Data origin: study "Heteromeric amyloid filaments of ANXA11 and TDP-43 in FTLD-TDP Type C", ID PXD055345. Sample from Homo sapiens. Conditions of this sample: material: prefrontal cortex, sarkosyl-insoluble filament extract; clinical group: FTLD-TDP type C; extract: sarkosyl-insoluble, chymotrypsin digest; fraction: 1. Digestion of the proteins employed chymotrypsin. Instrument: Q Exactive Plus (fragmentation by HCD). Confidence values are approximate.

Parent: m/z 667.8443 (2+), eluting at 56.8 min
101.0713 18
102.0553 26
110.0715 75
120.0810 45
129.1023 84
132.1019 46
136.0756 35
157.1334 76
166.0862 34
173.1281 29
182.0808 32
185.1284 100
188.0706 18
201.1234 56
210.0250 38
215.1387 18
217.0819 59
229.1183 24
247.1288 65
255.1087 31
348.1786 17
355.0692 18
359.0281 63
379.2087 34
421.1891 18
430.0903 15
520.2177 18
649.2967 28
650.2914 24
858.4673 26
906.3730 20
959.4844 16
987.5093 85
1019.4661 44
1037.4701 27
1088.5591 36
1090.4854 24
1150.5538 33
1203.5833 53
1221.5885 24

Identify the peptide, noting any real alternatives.
IALSRDTTETDL
Posterior probability: 99%

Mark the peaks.
* 132.1019 = y1 +L
* 247.1288 = y2 +D
* 348.1786 = y3 +T
* 1037.4701 = y9
* 1150.5538 = y10 +L
* 1221.5885 = y11 +A
* 185.1284 = b2 +IA
* 379.2087 = b7^2
* 858.4673 = b8 +T
* 987.5093 = b9 +E
* 1088.5591 = b10 +T
* 1203.5833 = b11 +D
* 229.1183 = y2-H2O
* 1019.4661 = y9-H2O
* 157.1334 = a2
* 173.1281 = internal LS-CO
* 201.1234 = internal LS
* 217.0819 = internal DT
* 102.0553 = imm(E)